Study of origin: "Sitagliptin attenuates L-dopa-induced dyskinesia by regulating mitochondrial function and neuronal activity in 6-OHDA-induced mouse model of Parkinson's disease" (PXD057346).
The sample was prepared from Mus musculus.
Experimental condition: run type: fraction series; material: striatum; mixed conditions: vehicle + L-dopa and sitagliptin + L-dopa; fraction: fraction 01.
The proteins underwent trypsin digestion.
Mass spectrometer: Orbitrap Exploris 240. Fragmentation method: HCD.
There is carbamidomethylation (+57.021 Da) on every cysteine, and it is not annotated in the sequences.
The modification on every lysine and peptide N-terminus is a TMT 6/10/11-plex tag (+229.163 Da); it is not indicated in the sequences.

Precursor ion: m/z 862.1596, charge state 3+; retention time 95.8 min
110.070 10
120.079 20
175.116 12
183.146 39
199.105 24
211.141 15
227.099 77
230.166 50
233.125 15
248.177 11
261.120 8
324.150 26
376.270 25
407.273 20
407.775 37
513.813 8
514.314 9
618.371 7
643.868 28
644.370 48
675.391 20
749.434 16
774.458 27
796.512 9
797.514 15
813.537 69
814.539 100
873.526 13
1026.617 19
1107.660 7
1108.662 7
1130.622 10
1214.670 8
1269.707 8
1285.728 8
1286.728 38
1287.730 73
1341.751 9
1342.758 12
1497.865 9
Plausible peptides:
* LGFAGVVQEISFGTTKDK (90%)
Monoisotopic mass: 2583.4881 Da | Precursor error: -12.0 ppm | Bonds covered: 8 of 17 | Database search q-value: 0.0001 | Source protein: T-complex protein 1 subunit epsilon (Cct5, P80316) | Species: Mus musculus | Measured neutral mass: 2583.457 Da | Residues the ladder does not order: L1-A4, Q8-E9, S11-F12, G13-D17
Ion assignments: 120.079 imm(F) | 230.166 cleaved tag | 376.270 y1 | 618.371 b4 | 675.391 b5 | 774.458 b6 | 873.526 b7 | 1107.660 y6 | 1108.662 y6 M+1 | 1130.622 b9 | 1341.751 y8 | 1342.758 y8 M+1